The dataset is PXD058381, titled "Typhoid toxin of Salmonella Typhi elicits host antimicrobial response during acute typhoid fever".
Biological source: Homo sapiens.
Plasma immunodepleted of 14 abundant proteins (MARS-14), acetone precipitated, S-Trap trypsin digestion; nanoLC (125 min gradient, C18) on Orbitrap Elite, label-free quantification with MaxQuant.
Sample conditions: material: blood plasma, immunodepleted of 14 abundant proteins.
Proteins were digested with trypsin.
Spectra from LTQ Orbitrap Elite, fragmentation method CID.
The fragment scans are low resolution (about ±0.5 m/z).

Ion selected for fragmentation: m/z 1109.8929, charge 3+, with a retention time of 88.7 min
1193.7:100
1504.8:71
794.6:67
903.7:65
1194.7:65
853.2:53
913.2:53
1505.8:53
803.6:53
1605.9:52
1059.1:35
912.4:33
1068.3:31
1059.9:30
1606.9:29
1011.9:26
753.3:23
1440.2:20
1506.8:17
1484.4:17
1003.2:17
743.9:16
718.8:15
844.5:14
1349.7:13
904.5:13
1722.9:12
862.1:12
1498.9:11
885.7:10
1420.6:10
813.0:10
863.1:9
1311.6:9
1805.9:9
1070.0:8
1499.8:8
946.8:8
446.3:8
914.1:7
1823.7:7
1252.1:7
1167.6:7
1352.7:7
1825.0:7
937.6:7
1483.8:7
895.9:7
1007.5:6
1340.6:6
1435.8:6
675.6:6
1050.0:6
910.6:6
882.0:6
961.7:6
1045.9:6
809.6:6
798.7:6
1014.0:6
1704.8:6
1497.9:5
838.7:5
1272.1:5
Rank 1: no peptide assigned
Observed mass: 3326.657 Da